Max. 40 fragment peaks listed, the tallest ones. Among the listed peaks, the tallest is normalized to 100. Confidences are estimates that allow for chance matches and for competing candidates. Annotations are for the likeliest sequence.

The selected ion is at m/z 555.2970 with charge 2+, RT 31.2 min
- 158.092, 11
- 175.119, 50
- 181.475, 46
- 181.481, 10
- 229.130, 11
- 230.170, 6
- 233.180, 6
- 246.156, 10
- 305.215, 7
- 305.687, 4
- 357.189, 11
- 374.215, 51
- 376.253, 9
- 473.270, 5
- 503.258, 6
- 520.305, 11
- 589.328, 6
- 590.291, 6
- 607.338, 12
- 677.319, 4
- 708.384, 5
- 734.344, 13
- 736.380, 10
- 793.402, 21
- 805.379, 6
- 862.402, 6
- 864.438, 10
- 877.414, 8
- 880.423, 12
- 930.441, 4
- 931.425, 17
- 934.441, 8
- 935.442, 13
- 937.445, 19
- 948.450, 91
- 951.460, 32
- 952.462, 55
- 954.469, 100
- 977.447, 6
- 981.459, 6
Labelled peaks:
mz,ion
175.12,y1
246.16,y2
374.22,y4
503.26,y5
590.29,y6
677.32,y7
734.34,y8
376.25,b1
520.31,b3
607.34,b4
736.38,b5
793.40,b6
864.44,b7
158.09,y1-NH3
229.13,y2-NH3
357.19,y4-NH3
589.33,b4-H2O
708.38,a5
305.22,intact tag
Possible identities:
1. [TMTpro]-AGSSEGAAR - confident
Mods: a TMTpro tag on the N-terminus
Intensity explained: 37%
Organism: Mus musculus
Measured neutral mass: 1108.579 Da
Residues whose order the peaks leave open: none

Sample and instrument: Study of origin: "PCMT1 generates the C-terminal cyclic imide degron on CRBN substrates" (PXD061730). The study's record names Homo sapiens and Mus musculus. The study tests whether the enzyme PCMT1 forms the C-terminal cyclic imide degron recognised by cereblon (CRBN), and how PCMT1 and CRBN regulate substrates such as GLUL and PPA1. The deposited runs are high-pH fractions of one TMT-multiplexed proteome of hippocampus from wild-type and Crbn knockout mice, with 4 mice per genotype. Experimental condition: run type: fraction series; material: hippocampus; tmt channels: wild type and Crbn knockout mice (4 each); fraction: 4. Protease used: trypsin. The measurements used Orbitrap Eclipse as the mass spectrometer and HCD for fragmentation.